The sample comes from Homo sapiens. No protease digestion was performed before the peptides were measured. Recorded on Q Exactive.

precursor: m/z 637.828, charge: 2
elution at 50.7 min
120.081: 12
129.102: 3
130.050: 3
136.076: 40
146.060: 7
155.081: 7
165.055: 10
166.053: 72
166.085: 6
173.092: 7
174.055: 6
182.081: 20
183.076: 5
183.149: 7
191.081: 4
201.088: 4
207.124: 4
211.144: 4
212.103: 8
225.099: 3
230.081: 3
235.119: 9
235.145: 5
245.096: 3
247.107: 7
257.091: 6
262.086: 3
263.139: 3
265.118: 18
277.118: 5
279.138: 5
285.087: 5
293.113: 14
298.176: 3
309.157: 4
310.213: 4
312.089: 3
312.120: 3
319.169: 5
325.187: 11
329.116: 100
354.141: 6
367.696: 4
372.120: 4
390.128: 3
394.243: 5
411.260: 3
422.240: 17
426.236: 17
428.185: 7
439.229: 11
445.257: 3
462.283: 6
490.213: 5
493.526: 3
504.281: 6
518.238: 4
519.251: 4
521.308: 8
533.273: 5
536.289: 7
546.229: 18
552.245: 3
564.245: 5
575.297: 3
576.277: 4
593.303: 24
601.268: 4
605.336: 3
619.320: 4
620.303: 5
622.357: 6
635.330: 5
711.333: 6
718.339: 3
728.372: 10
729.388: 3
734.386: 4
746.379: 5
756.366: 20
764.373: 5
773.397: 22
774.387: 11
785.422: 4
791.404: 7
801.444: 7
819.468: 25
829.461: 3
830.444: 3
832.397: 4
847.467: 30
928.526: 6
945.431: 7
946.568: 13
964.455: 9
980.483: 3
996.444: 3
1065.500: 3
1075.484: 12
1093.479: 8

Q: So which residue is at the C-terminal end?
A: M, that is, methionine.

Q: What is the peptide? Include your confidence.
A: TPVQPNPIVYM[Oxidation]
Confidence: 0.99

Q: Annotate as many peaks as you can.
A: y1 +M[Oxidation] (166.053); y2 +Y (329.116); y3 +V (428.185); b3 +TPV (298.176); b4 +Q (426.236); b7 +PNP (734.386); b8 +I (847.467); y2-CH4SO (265.118); y7-CH4SO (785.422); y7-NH3 (832.397); b6-H2O (619.320); b6-NH3 (620.303); b8-H2O (829.461); b8-NH3 (830.444); b9-H2O (928.526); a8 (819.468); PNP internal (309.157); PIV internal (310.213); PVQ internal (325.187); PVQP internal (422.240); VQPN internal (439.229); PNPIV internal (521.308); immonium Y (136.076)

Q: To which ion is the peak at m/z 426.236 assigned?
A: m/z 426.236 is identified as b4, representing the first 4 residues (TPVQ), charge 1+.

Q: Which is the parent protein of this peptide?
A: NADH dehydrogenase [ubiquinone] 1 beta subcomplex subunit 10 (NDUFB10, O96000), residues 17 to 27.

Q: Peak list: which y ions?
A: y1, y2 and y3.

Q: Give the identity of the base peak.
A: Ion y2 is the peak at m/z 329.116: the last 2 residues (YM), charge 1+.